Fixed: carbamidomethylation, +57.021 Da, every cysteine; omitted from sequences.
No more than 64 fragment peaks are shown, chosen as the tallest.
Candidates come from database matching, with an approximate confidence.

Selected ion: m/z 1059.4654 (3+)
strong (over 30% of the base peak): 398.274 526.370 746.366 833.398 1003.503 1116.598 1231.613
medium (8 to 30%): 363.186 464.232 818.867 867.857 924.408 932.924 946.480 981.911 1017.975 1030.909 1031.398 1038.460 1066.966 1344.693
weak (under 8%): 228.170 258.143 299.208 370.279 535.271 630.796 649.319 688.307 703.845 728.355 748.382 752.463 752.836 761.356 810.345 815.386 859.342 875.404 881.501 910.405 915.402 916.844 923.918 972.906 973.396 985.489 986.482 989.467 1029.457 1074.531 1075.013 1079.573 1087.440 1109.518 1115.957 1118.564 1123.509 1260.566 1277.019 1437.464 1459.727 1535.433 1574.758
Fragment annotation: 363.186 y3 +SEK, 464.232 y4 +T, 535.271 y5 +A, 649.319 y6 +N, 746.366 y7 +P, 833.398 y8 +S, 946.480 y9 +I, 1003.503 y10 +G, 1116.598 y11 +L, 1231.613 y12 +D, 1344.693 y13 +L, 1459.727 y14 +D, 1574.758 y15 +D, 299.208 b3 +KGI, 398.274 b4 +V, 526.370 b5 +K, 752.463 b7 +PE, 881.501 b8 +E, 859.342 b14^2+, 916.844 b15^2+ +D, 973.396 b16^2+ +L, 1030.909 b17^2+ +D, 1087.440 b18^2+ +L, 1115.957 b19^2+ +G, 258.143 y2-H2O, 728.355 y7-H2O, 815.386 y8-H2O, 985.489 y10-H2O, 986.482 y10-NH3, 1277.019 y23-H3PO4^2+, 1079.573 b10-H3PO4, 630.796 b11-H3PO4^2+, 688.307 b12-H3PO4^2+, 752.836 b13-H3PO4^2+, 810.345 b14-H3PO4^2+, 867.857 b15-H3PO4^2+, 924.408 b16-H3PO4^2+, 981.911 b17-H3PO4^2+, 1038.460 b18-H3PO4^2+, 1066.966 b19-H3PO4^2+, 1123.509 b20-H3PO4^2+, 370.279 a4, 228.170 int. VK, 1031.398 b17^2+ iso1
Peptide: KGIVKPEES(ph)ET(ph)DEDDLDLGISPNATSEK
Confidence: 99%
Molecular formula: C126H208N32O59P2
Precursor mass error: +0.3 ppm
Taxon: Arabidopsis thaliana
Observed mass: 3175.374 Da
Order not fixed by the main ion series: K1-I3, P6-E7, S9-E13, S26-K28

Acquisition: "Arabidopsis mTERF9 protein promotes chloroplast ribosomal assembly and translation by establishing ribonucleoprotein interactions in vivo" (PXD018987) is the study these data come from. Organism: Arabidopsis thaliana. The mass spectrometer used for acquisition was Q Exactive.